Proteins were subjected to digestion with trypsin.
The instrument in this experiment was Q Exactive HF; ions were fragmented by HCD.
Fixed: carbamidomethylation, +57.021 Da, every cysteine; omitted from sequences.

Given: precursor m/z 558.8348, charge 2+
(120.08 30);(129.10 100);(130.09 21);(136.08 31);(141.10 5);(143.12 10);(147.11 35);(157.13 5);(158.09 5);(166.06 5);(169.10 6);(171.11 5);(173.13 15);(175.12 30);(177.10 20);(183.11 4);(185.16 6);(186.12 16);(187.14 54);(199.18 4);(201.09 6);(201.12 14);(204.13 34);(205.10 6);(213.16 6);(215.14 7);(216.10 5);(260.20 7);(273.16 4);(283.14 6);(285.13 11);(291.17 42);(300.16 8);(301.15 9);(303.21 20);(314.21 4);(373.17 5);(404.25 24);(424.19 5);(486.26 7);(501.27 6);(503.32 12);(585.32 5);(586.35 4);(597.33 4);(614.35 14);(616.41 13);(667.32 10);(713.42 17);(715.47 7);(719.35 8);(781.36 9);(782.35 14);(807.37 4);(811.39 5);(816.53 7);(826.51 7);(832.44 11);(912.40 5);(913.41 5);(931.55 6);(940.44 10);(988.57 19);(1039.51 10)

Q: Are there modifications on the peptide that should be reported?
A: The answer is no.

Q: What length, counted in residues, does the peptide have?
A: Its length is 11 residues.

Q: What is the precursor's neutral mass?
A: The value is 1115.655 Da, the product of (m/z − 1.00728) and 2.

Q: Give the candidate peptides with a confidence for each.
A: KGDTVLVLSGK
Posterior probability: 99%

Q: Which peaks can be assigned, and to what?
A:
147.11,y_1
204.13,y_2
291.17,y_3
404.25,y_4
503.32,y_5
616.41,y_6
715.47,y_7
931.55,y_9
988.57,y_10
186.12,b_2
301.15,b_3
501.27,b_5
614.35,b_6
713.42,b_7
826.51,b_8
129.10,y_1-H2O
130.09,y_1-NH3
169.10,b_2-NH3
283.14,b_3-H2O
597.33,b_6-NH3
273.16,a_3
314.21,int. TVL
373.17,int. GDTV

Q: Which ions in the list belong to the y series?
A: y1, y2, y3, y4, y5, y6, y7, y9 and y10.